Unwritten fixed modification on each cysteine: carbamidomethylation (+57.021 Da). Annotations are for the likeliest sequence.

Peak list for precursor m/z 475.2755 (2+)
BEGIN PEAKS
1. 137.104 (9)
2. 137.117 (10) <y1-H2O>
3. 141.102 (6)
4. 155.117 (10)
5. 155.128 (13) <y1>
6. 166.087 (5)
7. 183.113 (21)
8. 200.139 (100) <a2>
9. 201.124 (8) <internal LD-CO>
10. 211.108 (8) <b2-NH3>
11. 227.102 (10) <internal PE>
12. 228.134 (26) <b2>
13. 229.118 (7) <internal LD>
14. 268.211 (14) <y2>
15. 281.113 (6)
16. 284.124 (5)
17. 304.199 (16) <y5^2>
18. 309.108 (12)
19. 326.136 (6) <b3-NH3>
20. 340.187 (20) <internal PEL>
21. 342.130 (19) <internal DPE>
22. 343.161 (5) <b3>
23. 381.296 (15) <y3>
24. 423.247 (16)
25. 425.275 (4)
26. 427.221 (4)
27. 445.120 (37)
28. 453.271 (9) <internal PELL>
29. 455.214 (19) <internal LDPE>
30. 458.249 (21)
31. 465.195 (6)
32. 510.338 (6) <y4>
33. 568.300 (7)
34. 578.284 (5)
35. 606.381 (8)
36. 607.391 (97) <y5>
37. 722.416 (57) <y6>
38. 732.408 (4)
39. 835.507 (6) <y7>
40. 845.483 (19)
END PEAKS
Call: NLDPELLK(+8)
Confidence: secure
Other candidates: none
Chemical formula: C36[13C]6H72N8[15N]2O14
Precursor mass error: -0.7 ppm
Intensity explained: 70%
Observed mass: 948.536 Da
Residues the ladder does not order: none

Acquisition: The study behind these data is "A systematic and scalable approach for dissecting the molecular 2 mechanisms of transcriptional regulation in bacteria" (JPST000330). The biological material was derived from Escherichia coli. Digestion: trypsin. Mass spectrometer LTQ Orbitrap Elite, fragmentation HCD.